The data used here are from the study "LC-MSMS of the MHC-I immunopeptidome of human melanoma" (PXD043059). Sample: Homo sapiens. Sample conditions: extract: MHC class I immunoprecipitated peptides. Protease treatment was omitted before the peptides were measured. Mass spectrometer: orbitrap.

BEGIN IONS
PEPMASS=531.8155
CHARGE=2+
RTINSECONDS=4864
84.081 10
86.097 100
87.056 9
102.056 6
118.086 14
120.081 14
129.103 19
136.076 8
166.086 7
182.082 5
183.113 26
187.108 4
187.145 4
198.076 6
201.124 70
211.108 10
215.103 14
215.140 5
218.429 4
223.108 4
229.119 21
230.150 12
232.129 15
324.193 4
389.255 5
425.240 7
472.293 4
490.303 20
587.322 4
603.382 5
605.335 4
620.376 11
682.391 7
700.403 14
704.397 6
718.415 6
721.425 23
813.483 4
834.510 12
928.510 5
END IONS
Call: EVITKFINV
Assignment confidence: 99%
Elemental formula: C50H83N11O14 | Calculated mass: 1061.6121 Da | Mass error: +4.1 ppm | Explained intensity: 79% | Bond coverage: 6 of 8 | Protein: Ras guanyl-releasing protein 3 (RASGRP3, Q8IV61) | Protein positions: 220-228 | Organism: Homo sapiens
Explained peaks: 86.097: imm. L/I; 201.124: a(2); 721.425: y(6); 229.119: b(2); 490.303: int. ITKF; 232.129: y(2); 118.086: y(1); 215.103: y(2)-NH3; 120.081: imm. F; 700.403: b(6)-H2O; 230.150: int. TK; 834.510: y(7); 620.376: y(5); 84.081: imm. K-NH3; 211.108: b(2)-H2O; 87.056: imm. N; 425.240: b(4)-H2O; 718.415: b(6); 102.056: a(1); 704.397: y(6)-NH3; 928.510: b(8)-NH3; 389.255: int. KFI; 215.140: int. IT; 813.483: b(7)-H2O; 324.193: b(3)-H2O; 187.145: int. IT-CO